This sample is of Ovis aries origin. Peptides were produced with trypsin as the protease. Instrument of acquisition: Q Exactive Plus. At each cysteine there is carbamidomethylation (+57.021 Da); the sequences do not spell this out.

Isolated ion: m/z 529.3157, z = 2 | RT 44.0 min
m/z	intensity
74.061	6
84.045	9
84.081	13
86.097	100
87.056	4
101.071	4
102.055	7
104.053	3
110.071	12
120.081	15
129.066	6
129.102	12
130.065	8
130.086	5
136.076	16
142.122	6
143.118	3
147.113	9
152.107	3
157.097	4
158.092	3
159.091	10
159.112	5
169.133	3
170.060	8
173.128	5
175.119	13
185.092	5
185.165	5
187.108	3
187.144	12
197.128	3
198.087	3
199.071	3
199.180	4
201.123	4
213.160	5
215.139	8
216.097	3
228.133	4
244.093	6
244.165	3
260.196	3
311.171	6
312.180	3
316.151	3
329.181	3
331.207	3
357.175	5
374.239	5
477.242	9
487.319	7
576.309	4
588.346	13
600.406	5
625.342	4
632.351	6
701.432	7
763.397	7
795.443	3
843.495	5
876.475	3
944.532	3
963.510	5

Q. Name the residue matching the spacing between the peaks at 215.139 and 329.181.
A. The step is 114.042; asparagine (N) has residue mass 114.043 and matches it.

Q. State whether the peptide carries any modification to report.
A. Modifications to report: none.

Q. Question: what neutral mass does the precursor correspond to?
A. Computed: 1056.617 Da. Method: (m/z − 1.00728) × 2.

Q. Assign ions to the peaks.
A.
- immonium L/I, 86.097
- immonium K-NH3, 84.081
- y1-H2O, 129.102
- a2, 187.144
- immonium E-H2O, 84.045
- y1, 147.113
- b2, 215.139
- y4, 487.319
- immonium E, 102.055
- immonium T, 74.061
- b3-H2O, 311.171
- y7, 843.495
- y3, 374.239
- y5, 600.406
- internal NEL, 357.175
- y1-NH3, 130.086
- immonium N, 87.056
- y2, 260.196
- b3, 329.181
- b2-H2O, 197.128
- y4++, 244.165
- y8, 944.532

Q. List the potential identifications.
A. LTNELLNLK
Estimated probability: 0.99

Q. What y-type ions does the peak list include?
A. y1, y2, y3, y4, y5, y7 and y8.